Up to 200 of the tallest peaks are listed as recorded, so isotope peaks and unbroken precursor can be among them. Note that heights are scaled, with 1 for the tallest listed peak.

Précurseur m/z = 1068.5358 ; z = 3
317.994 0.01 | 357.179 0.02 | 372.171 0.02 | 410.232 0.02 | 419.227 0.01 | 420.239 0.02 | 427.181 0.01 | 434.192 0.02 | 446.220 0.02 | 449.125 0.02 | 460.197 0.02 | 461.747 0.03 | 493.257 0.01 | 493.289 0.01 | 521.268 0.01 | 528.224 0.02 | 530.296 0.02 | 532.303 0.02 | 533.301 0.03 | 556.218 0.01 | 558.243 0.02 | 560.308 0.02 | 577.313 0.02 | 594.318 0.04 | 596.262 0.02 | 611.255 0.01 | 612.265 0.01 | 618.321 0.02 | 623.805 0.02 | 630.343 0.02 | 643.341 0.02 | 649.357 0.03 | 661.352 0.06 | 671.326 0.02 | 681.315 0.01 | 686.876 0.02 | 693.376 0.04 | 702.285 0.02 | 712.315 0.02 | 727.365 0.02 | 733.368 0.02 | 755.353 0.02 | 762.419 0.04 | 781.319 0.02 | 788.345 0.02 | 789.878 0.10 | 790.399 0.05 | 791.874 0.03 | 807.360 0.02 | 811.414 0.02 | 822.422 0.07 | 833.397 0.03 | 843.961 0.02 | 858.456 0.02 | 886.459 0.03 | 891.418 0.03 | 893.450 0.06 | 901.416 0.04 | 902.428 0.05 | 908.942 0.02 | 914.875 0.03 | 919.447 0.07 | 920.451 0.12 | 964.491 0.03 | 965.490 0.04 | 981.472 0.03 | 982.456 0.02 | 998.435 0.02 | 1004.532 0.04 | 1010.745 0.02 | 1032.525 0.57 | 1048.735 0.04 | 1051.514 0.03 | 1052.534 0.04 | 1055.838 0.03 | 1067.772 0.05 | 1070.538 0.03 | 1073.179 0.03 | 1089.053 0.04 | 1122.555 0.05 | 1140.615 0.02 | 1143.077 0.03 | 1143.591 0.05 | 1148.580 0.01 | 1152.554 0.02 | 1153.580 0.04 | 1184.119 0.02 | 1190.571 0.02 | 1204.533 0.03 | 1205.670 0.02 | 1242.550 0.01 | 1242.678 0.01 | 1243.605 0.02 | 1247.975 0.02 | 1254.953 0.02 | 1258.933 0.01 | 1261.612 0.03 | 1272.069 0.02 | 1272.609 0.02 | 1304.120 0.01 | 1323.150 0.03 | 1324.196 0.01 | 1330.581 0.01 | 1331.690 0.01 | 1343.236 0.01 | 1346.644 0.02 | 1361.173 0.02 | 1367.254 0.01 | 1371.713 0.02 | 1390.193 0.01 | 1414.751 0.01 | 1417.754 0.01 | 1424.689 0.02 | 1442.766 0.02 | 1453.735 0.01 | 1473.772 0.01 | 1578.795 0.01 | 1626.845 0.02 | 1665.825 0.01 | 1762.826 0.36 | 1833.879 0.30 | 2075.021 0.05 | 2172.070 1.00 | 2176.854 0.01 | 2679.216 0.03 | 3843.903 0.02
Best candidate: GELFLTEEIPIQAPSPAEETSAAETATTTAK (99%)
Elemental formula: C139H223N33O53
Calculated mass: 3202.5769 Da
Precursor mass error: +2.7 ppm
Matched intensity: 58%
Cleavages seen: 18 of 30
Measured neutral mass: 3202.586 Da
Order not shown by the fragments: G1-L5, P16-E19, T25-T27, T28-K31
Peak labels:
y4	420.239
internal PAEE	427.181
b5	560.308
b6-H2O	643.341
b6	661.352
y7	693.376
y16++	789.878
b7	790.399
y8	822.422
y17++	833.397
y9	893.450
b8-H2O	901.416
y19-NH3++	908.942
b8	919.447
y10	964.491
y20++	981.472
a9	1004.532
b9	1032.525
y11	1051.514
y23++	1143.077
y12	1152.554
b11	1242.678
y18	1762.826
y19	1833.879
y21	2075.021
y22	2172.070

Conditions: The sample originates from Mus musculus. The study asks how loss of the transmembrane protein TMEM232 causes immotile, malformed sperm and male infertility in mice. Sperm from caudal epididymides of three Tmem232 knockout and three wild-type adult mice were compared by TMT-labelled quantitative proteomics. The sample: material: sperm from caudal epididymis; time: 8 weeks old; multiplexed genotypes: Tmem232 knockout and wild type. Proteins were proteolysed with trypsin. MS/MS acquired on timsTOF Pro. Multiply charged fragments may be listed at their singly charged m/z, since the data were charge-deconvoluted.